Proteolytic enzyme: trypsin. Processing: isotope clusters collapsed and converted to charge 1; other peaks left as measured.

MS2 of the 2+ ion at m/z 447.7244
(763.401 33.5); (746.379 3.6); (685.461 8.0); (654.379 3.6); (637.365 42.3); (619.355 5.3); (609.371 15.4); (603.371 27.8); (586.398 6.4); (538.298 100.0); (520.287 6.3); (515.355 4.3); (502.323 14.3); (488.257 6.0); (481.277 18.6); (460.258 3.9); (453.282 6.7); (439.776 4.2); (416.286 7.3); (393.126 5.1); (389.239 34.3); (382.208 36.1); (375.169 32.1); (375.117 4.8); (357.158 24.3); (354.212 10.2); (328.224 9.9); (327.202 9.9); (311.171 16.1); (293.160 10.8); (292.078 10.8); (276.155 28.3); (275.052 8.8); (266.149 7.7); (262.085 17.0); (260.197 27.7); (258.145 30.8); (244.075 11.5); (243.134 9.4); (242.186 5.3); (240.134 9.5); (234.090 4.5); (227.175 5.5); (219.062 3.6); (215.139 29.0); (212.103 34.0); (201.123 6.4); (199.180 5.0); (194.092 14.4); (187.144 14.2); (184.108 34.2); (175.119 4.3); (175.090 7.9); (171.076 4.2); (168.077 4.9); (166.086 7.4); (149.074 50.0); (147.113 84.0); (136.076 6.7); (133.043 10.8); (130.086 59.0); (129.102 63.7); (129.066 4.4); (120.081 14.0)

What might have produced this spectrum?
* MC(+57.02)TLLEK - 99%

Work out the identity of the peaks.
y1-H2O at 129.102; y1-NH3 at 130.086; immonium C(cam) at 133.043; y1 at 147.113; y2-H2O at 258.145; y2 at 276.155; b2 at 292.078; int(TLL) at 328.224; int(C(+57.02)TL-H2O) at 357.158; b3-H2O at 375.117; int(C(+57.02)TL) at 375.169; y6++ at 382.208; y3 at 389.239; b3 at 393.126; int(C(+57.02)TLL) at 488.257; y4 at 502.323; y5 at 603.371; y6-NH3 at 746.379; y6 at 763.401